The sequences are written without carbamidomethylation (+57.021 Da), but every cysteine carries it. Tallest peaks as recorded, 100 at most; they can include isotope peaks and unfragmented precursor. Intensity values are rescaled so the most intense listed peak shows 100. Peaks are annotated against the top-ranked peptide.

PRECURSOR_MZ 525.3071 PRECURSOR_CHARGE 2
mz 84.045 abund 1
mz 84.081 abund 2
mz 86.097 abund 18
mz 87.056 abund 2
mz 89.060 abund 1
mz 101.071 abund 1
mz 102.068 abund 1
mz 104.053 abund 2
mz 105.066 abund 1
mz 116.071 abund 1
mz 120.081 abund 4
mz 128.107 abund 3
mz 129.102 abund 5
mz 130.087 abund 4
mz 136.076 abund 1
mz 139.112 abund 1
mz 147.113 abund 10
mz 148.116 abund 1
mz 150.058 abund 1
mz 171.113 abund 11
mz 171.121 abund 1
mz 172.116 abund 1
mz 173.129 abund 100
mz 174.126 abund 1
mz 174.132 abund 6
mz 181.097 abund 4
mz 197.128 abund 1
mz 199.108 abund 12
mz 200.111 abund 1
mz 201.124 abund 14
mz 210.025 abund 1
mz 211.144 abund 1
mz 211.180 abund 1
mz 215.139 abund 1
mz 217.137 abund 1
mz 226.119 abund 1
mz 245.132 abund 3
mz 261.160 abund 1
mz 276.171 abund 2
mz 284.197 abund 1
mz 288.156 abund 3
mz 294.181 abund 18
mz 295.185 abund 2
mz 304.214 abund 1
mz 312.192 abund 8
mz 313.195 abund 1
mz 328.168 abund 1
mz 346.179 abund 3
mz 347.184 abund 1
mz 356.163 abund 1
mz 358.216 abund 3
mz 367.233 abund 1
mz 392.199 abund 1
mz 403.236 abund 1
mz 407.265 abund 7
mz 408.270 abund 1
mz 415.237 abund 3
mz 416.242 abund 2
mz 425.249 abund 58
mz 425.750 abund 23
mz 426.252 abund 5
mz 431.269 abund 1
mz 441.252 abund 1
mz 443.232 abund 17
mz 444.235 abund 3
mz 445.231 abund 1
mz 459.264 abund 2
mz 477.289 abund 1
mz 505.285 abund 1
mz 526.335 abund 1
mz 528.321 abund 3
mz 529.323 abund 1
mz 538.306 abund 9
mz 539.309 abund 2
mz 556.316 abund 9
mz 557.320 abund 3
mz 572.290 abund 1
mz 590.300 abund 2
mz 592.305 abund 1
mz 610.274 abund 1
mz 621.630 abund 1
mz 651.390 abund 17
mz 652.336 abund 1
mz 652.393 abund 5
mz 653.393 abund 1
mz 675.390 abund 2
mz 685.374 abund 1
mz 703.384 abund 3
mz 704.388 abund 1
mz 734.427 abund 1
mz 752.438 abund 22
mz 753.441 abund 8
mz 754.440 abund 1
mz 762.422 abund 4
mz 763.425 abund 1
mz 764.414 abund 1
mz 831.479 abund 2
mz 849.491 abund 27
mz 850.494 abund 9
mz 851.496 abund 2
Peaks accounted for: 147.11 y1 +K, 294.18 y2 +F, 407.27 y3 +I, 538.31 y4 +M, 651.39 y5 +L, 752.44 y6 +T, 849.49 y7 +P, 425.25 y7(2+), 201.12 b2 +SI, 129.10 y1-18, 130.09 y1-17, 276.17 y2-18, 734.43 y6-18, 831.48 y7-18, 173.13 a2, 171.11 internal PT-28, 181.10 internal PT-18, 197.13 internal TL-18, 199.11 internal PT, 211.14 internal IP, 215.14 internal TL, 217.14 internal LM-28, 245.13 internal LM, 261.16 internal IF, 312.19 internal IPT, 328.17 internal TLM-18, 346.18 internal TLM, 358.22 internal LMI, 392.20 internal MIF, 443.23 internal PTLM, 459.26 internal TLMI, 505.29 internal LMIF, 556.32 internal PTLMI, 703.38 internal PTLMIF, 84.08 imm. K-17, 86.10 imm. L/I, 104.05 imm. M, 120.08 imm. F, 148.12 y1 isotope, 172.12 internal PT-28 isotope, 174.13 a2 isotope, 200.11 internal PT isotope, 295.19 y2 isotope, 313.20 internal IPT isotope, 347.18 internal TLM isotope, 408.27 y3 isotope, 425.75 y7(2+) isotope, 426.25 y7(2+) 2nd isotope, 444.24 internal PTLM isotope, 539.31 y4 isotope, 557.32 internal PTLMI isotope, 652.39 y5 isotope, 653.39 y5 2nd isotope, 704.39 internal PTLMIF isotope, 753.44 y6 isotope, 754.44 y6 2nd isotope, 850.49 y7 isotope, 851.50 y7 2nd isotope
Peptide: SIPTLMIFK 99%
Elemental formula: C50H84N10O12S
Calculated mass: 1048.5991 Da
Precursor error: +0.5 ppm
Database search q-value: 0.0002
Organism: Synechocystis sp.
Observed mass: 1048.600 Da
Order not shown by the fragments: S1-I2

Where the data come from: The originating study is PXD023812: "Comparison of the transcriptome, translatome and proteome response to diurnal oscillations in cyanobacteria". The biological source of the sample is Synechocystis sp. PCC 6803 substr. GT-I. Sample details: strain: PCC 6803 substrain GT-I; material: cells; medium: BG-11; setting: turbidostat photobioreactor, artificial day-night light regime, 7% CO2. The proteins had been digested by trypsin. Instrument: Q Exactive HF, HCD.